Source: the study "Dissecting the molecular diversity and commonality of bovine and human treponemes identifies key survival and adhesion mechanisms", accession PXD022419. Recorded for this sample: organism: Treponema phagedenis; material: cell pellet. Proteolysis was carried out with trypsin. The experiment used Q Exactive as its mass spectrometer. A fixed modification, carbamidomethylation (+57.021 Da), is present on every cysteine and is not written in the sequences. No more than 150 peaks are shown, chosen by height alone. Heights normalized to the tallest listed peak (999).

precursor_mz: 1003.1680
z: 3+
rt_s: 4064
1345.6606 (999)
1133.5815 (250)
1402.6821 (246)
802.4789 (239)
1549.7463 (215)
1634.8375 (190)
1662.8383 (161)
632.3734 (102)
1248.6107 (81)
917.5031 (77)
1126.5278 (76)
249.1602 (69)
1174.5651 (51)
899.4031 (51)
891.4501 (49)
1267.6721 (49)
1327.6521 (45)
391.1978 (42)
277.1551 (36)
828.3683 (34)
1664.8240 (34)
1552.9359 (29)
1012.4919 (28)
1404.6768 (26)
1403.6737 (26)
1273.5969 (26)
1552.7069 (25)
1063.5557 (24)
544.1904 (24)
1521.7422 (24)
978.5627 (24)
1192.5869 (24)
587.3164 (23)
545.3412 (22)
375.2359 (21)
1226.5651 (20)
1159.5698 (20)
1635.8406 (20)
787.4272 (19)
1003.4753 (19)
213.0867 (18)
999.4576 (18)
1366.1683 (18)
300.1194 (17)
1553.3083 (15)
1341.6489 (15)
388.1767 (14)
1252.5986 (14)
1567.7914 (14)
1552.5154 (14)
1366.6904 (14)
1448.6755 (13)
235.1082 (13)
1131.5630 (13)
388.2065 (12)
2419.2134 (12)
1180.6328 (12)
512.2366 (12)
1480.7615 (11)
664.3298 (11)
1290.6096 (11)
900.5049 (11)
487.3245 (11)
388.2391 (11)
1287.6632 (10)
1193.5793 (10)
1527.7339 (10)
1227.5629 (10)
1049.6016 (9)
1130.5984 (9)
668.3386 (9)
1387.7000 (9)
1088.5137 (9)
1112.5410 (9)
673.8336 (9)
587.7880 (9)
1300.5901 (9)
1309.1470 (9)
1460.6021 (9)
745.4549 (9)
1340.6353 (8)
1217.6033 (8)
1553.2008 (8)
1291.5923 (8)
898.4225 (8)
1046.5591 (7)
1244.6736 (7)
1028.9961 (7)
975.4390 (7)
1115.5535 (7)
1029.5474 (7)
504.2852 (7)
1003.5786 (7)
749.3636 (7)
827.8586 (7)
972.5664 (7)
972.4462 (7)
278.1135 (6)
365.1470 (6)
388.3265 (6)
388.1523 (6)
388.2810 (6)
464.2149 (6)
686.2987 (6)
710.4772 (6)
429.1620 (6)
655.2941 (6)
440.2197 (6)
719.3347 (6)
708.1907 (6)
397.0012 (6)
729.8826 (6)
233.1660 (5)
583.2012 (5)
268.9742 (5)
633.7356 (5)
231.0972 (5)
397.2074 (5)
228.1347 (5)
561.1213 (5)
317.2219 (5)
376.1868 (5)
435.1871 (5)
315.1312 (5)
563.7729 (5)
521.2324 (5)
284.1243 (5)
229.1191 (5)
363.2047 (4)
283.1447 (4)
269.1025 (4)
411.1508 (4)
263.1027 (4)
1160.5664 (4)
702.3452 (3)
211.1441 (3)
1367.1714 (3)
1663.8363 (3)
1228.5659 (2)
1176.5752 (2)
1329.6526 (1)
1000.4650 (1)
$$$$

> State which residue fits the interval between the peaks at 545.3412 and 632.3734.
Between the peaks lies a gap of 87.0322, matching serine (S), for which the residue mass is 87.0320.

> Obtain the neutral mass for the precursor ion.
3006.482 Da, the result of (m/z minus 1.00728) times 3.

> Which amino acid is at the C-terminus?
Arginine, symbol R.

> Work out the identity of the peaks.
m/z 375.2359: y3 +VTR
m/z 545.3412: y5 +GI
m/z 632.3734: y6 +S
m/z 745.4549: y7 +I
m/z 802.4789: y8 +G
m/z 917.5031: y9 +D
m/z 1046.5591: y10 +E
m/z 1133.5815: y11 +S
m/z 1248.6107: y12 +D
m/z 1345.6606: y13 +P
m/z 729.8826: y14++ +I
m/z 1252.5986: y23++
m/z 1309.1470: y24++ +L
m/z 1366.1683: y25++ +N
m/z 277.1551: b2 +LY
m/z 391.1978: b3 +N
m/z 504.2852: b4 +L
m/z 891.4501: b7 +ACR
m/z 1174.5651: b10 +PGE
m/z 587.7880: b10++
m/z 1287.6632: b11 +I
m/z 1402.6821: b12 +D
m/z 1549.7463: b13 +F
m/z 1662.8383: b14 +I
m/z 1327.6521: y13-H2O
m/z 664.3298: y13-H2O++
m/z 249.1602: a2
m/z 363.2047: a3
m/z 1634.8375: a14
m/z 211.1441: int(IP)
m/z 213.0867: int(PD)
m/z 228.1347: int(NL)
m/z 229.1191: int(ID)
m/z 235.1082: int(DF-CO)
m/z 263.1027: int(DF)
m/z 278.1135: int(YN)
m/z 284.1243: int(PGE)
m/z 300.1194: int(PDS)
m/z 376.1868: int(IDF)
m/z 388.1767: int(ACR)
m/z 397.2074: int(PGEI)
m/z 429.1620: int(PDSE)
m/z 512.2366: int(PGEID)
m/z 544.1904: int(PDSED)
m/z 1403.6737: b12 M+1
m/z 1404.6768: b12 M+2
m/z 1635.8406: a14 M+1
m/z 1663.8363: b14 M+1

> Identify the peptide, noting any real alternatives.
LYNLACRPGEIDFIPDSEDGISGIVTR
Probability correct: 0.99